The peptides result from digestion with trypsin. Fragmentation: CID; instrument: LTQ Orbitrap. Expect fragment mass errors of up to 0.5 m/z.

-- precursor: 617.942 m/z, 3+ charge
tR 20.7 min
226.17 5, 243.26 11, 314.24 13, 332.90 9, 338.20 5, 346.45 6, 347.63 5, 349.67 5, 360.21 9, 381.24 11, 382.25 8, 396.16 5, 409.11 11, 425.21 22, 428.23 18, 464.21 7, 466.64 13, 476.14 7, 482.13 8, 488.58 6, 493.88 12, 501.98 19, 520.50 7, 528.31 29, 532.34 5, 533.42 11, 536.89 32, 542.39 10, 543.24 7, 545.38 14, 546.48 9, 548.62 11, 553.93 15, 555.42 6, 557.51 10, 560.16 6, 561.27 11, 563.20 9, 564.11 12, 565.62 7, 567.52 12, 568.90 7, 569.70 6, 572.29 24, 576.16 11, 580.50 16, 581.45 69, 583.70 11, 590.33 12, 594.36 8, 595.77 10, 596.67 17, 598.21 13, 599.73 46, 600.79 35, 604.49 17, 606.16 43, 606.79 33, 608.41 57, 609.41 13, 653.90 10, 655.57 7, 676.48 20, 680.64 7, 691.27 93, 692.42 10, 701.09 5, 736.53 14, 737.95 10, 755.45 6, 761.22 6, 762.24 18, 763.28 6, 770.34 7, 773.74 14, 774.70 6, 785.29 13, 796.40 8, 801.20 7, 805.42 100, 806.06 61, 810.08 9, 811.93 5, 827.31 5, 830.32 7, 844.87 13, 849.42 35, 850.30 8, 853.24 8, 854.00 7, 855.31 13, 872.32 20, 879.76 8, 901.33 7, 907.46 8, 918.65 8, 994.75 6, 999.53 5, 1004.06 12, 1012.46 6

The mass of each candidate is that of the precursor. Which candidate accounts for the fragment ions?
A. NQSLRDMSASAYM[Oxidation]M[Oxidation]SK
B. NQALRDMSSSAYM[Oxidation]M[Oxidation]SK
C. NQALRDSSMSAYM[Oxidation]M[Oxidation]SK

Answer: C

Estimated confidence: very high, 99%
Interpreted peaks:
243.26 → b2
314.24 → b3
381.24 → y3
409.11 → b4-H2O
425.21 → y7++
528.31 → y4
536.89 → b10-H2O++
581.45 → b11++
653.90 → b12-H2O++
691.27 → y5
692.42 → y5 iso1
736.53 → b13++
762.24 → y6
763.28 → y6 iso1
785.29 → b7
805.42 → y14++
810.08 → b14++
849.42 → y7
850.30 → y7 iso1
872.32 → b8